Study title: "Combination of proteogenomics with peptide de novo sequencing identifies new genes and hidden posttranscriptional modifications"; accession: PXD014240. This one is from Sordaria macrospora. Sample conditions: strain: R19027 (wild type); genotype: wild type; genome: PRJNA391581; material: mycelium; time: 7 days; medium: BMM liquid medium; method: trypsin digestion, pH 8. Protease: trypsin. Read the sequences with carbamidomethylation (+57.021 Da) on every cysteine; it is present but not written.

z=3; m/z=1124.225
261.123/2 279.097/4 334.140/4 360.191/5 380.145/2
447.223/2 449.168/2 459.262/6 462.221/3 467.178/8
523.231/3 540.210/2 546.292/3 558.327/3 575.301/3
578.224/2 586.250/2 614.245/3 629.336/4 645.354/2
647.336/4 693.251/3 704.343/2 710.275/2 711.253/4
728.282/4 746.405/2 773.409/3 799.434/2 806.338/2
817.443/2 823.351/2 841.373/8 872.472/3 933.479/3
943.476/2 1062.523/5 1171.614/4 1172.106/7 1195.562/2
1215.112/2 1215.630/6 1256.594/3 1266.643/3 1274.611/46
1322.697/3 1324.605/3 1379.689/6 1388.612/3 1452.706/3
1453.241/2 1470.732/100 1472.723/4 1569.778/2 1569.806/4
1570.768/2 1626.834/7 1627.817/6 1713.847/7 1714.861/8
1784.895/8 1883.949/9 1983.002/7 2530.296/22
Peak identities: 462.221 (y4), 575.301 (y5), 704.343 (y6), 933.479 (y8), 1062.523 (y9), 1274.611 (y11), 1470.732 (y13), 1569.806 (y14), 1626.834 (y15), 1713.847 (y16), 1784.895 (y17), 1883.949 (y18), 1983.002 (y19), 1171.614 (y22++), 1215.112 (y23++), 2530.296 (y24), 467.178 (b4), 614.245 (b5), 728.282 (b6), 841.373 (b7), 1388.612 (b12), 1256.594 (y11-H2O), 1452.706 (y13-H2O), 334.140 (b3-H2O), 449.168 (b4-H2O), 710.275 (b6-H2O), 711.253 (b6-NH3), 823.351 (b7-H2O), 1569.778 (b14-NH3), 586.250 (a5), 261.123 (internal PY), 279.097 (internal YD), 360.191 (internal PYV), 380.145 (internal TYD), 447.223 (internal SPYV), 459.262 (internal PYVV), 540.210 (internal YDFN), 558.327 (internal PYVVV), 1172.106 (y22++ M+1), 1570.768 (b14-NH3 M+1), 1714.861 (y16 M+1)
Proposed sequence: STYDFNITSPYVVVASGVPVPDETKELGEEK
Probability: 99%
Lower-ranked matches: none in contention
Modified residues: none; Chemical formula: C151H232N34O53; Theoretical neutral mass: 3369.6504 Da; Share of listed intensity explained: 81%; Protein's organism: Sordaria macrospora